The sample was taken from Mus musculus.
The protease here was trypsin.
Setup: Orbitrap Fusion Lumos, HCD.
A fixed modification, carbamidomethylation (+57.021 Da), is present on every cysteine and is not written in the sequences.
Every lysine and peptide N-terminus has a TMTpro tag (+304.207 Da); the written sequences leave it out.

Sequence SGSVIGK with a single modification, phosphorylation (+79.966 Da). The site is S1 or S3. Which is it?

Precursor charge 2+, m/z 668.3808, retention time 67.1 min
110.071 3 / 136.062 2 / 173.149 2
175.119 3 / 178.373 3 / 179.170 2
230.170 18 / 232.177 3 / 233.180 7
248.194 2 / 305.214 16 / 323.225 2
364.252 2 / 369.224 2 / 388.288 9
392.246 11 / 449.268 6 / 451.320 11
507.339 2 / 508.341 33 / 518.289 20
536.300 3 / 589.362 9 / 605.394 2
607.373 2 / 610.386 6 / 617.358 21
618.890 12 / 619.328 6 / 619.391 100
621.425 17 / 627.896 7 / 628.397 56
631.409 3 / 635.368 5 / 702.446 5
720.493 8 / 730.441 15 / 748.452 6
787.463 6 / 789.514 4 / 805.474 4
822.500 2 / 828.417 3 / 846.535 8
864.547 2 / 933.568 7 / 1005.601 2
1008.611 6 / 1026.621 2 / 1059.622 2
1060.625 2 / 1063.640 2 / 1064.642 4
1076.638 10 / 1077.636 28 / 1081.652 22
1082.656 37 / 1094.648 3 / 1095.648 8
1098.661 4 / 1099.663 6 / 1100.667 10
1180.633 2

The modification is located at S3, i.e. SGS(ph)VIGK. Judged by b1 at 392.246 and b2 at 449.268, the fit is to S3 and not to S1.

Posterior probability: 99%
Labelled peaks: [(305.214, "tag ion"), (364.252, "a1"), (392.246, "b1"), (449.268, "b2"), (451.320, "y1"), (508.341, "y2"), (518.289, "b3-H3PO4"), (617.358, "b4-H3PO4"), (619.391, "precursor-H3PO4²⁺"), (621.425, "y3"), (720.493, "y4"), (730.441, "b5-H3PO4"), (787.463, "b6-H3PO4"), (789.514, "y5-H3PO4"), (828.417, "b5"), (846.535, "y6-H3PO4")]